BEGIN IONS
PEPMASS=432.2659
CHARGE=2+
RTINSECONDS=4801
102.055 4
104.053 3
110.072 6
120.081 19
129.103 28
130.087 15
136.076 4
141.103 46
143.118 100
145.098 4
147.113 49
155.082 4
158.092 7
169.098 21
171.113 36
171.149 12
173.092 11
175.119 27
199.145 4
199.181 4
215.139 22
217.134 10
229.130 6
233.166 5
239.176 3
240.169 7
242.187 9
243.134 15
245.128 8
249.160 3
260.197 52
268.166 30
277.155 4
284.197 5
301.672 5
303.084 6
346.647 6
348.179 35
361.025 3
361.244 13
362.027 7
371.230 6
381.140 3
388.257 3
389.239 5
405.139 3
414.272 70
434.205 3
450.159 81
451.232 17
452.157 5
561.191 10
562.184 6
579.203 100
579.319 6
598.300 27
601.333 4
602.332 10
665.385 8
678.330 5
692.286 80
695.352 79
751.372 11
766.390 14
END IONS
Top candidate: VVYIELK
Probability correct: 30%
Not ruled out: VVYILEK [15%]
Observed mass: 862.517 Da
Ion assignments (first sequence):
m/z 102.055: imm(E)
m/z 129.103: y1-H2O
m/z 130.087: y1-NH3
m/z 136.076: imm(Y)
m/z 147.113: y1
m/z 171.149: a2
m/z 199.145: b2
m/z 242.187: y2-H2O
m/z 260.197: y2
m/z 371.230: y3-H2O
m/z 389.239: y3
m/z 665.385: y5

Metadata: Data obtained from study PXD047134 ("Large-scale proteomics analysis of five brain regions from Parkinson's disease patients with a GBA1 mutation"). The sample was prepared from Homo sapiens. Digestion enzyme: trypsin. Instrument: Q Exactive HF; fragmentation: HCD.